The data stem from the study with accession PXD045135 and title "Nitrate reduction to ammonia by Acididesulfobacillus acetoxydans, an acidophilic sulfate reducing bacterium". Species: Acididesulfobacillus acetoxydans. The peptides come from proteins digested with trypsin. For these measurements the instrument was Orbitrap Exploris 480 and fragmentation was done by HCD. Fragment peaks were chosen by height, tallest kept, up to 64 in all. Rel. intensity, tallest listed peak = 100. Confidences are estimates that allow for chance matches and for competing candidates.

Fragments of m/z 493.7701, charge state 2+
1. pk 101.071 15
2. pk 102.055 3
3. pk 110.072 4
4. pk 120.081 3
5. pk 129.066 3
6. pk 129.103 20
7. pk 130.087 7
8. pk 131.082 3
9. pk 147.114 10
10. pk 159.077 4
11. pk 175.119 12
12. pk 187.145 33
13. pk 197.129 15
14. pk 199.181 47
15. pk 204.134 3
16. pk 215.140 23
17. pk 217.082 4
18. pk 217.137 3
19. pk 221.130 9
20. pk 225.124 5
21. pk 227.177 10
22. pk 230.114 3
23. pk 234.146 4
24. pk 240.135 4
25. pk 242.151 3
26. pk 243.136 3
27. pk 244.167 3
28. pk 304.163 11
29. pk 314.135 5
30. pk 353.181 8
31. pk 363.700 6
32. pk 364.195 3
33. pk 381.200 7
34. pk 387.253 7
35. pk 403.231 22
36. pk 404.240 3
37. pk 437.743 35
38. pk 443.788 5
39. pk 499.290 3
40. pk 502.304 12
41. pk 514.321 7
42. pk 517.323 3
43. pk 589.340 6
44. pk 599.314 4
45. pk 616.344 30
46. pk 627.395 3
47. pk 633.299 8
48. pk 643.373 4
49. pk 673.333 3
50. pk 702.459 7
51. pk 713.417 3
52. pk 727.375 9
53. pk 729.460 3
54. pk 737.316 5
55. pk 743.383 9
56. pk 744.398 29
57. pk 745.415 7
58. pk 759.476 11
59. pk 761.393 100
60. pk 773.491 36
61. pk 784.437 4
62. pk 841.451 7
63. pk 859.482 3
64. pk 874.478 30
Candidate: ELQNVVER, confident, 99%
Molecular formula: C41H71N13O15
Precursor error: +6.5 ppm
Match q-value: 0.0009
Neutral mass: 985.526 Da
Residues whose order the peaks leave open: E1-L2
What each peak is: 101.071 -> immonium Q; 102.055 -> a1; 175.119 -> y1; 215.140 -> a2; 225.124 -> b2-18; 243.136 -> b2; 304.163 -> y2; 353.181 -> b3-18; 363.700 -> y6-18^2; 364.195 -> y6-17^2; 403.231 -> y3; 502.304 -> y4; 599.314 -> y5-17; 616.344 -> y5; 727.375 -> y6-17; 744.398 -> y6